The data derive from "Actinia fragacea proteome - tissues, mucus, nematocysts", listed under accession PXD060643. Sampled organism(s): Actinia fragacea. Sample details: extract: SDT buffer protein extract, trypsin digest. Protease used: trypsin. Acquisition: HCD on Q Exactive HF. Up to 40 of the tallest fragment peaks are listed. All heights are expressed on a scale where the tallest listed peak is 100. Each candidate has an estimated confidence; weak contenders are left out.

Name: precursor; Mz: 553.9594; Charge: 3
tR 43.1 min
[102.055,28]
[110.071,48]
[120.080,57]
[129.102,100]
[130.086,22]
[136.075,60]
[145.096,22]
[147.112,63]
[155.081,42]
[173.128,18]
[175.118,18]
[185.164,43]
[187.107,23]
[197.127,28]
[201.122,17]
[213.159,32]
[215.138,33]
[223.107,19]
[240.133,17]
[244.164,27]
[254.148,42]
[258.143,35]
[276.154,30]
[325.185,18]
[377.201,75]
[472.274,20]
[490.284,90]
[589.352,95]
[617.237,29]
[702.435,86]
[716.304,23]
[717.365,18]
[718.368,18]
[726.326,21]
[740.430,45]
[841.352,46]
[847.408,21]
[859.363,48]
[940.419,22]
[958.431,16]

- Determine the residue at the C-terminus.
  That is lysine (K).

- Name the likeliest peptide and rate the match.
  EIKEEDDVLVLTEK
Estimated probability: 0.99
Alternatives: n/a

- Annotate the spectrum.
  a1 at 102.055 | y1-18 at 129.102 | y1-17 at 130.086 | y1 at 147.112 | int. VL-28 at 185.164 | int. VL at 213.159 | a2 at 215.138 | y2-18 at 258.143 | y2 at 276.154 | y3 at 377.201 | y4-18 at 472.274 | y4 at 490.284 | y5 at 589.352 | y6 at 702.435 | b6-18 at 726.326 | b7-18 at 841.352 | b7 at 859.363 | b8-18 at 940.419 | b8 at 958.431

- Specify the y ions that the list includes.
  y1, y2, y3, y4, y5 and y6.

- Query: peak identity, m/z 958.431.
  The ion observed at m/z 958.431 is b8. It represents the first 8 residues (EIKEEDDV), charge 1+.

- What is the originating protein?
  Protein disulfide-isomerase (LOC116295368, A0A6P8I2E5, Actinia tenebrosa), residues 19 to 32.

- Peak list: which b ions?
  b7 and b8.